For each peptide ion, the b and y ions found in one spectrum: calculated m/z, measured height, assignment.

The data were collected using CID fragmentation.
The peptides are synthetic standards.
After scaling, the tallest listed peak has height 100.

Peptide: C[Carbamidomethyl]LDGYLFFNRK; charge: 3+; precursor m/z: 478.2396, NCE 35
147.1128=1 y1
209.1321=1 y3(2+)
274.1220=4 b2
282.6663=2 y4(2+)
303.2139=1 y2
356.2005=5 y5(2+)
389.1489=3 b3
412.7425=3 y6(2+)
417.2568=3 y3
446.1704=1 b4
494.2742=1 y7(2+)
522.7849=20 y8(2+)
564.3253=7 y4
580.2984=100 y9(2+)
609.2337=2 b5
636.8404=10 y10(2+)
643.8030=1 b10(2+)
711.3937=5 y5
722.3178=2 b6
824.4777=1 y6
869.3862=1 b7
987.5411=1 y7
1016.4546=1 b8
1159.5895=1 y9

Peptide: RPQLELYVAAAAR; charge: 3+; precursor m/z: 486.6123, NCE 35
159.1002=1 y3(2+)
175.1190=4 y1
194.6188=1 y4(2+)
230.1373=7 y5(2+)
246.1561=16 y2
248.1555=1 b4(2+)
254.1611=2 b2
279.6715=15 y6(2+)
312.6768=1 b5(2+)
317.1932=29 y3
361.2032=9 y7(2+)
369.2189=9 b6(2+)
382.2197=2 b3
388.2303=60 y4
417.7452=5 y8(2+)
450.7505=27 b7(2+)
459.2674=90 y5
495.3038=5 b4
500.2847=100 b8(2+)
535.8033=96 b9(2+)
538.8086=1 y10(2+)
558.3358=22 y6
571.3218=52 b10(2+)
602.8379=2 y11(2+)
606.8404=39 b11(2+)
624.3464=6 b5
642.3589=9 b12(2+)
651.3643=1 y12(2+)
721.3992=6 y7
737.4304=10 b6
834.4832=1 y8
900.4938=20 b7
963.5258=1 y9
999.5622=4 b8
1070.5994=1 b9

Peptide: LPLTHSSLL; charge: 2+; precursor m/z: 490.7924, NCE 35
211.1441=7 b2
245.1860=9 y2
281.6710=1 b5(2+)
324.2282=2 b3
325.1870=1 b6(2+)
329.1819=1 y6(2+)
332.2180=1 y3
368.7030=20 b7(2+)
385.7240=4 y7(2+)
419.2500=4 y4
425.2451=45 b8(2+)
425.2758=45 b4
434.2504=100 y8(2+)
556.3090=4 y5
562.3348=8 b5
649.3668=4 b6
657.3566=7 y6
736.3988=31 b7
770.4407=21 y7
849.4828=35 b8
867.4935=15 y8

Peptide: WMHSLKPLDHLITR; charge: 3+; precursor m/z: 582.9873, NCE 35
175.1190=2 y1
195.1290=1 y3(2+)
228.0966=1 b3(2+)
276.1666=3 y2
318.1271=5 b2
320.2005=19 y5(2+)
328.1547=1 b5(2+)
377.7140=5 y6(2+)
389.2507=20 y3
392.2021=1 b6(2+)
434.2560=1 y7(2+)
440.7285=3 b7(2+)
455.1860=18 b3
482.7823=30 y8(2+)
497.2706=6 b8(2+)
502.3347=21 y4
542.2180=4 b4
546.8298=22 y9(2+)
554.7841=17 b9(2+)
603.3719=10 y10(2+)
623.3135=16 b10(2+)
639.3937=30 y5
646.8879=50 y11(2+)
655.3021=7 b5
679.8555=15 b11(2+)
715.4174=100 y12(2+)
736.3976=7 b12(2+)
754.4206=8 y6
780.9376=15 y13(2+)
783.3970=3 b6
786.9214=5 b13(2+)
867.5047=3 y7
880.4498=1 b7
964.5574=19 y8
993.5339=1 b8
1092.6523=2 y9
1108.5608=4 b9
1205.7365=1 y10
1292.7686=1 y11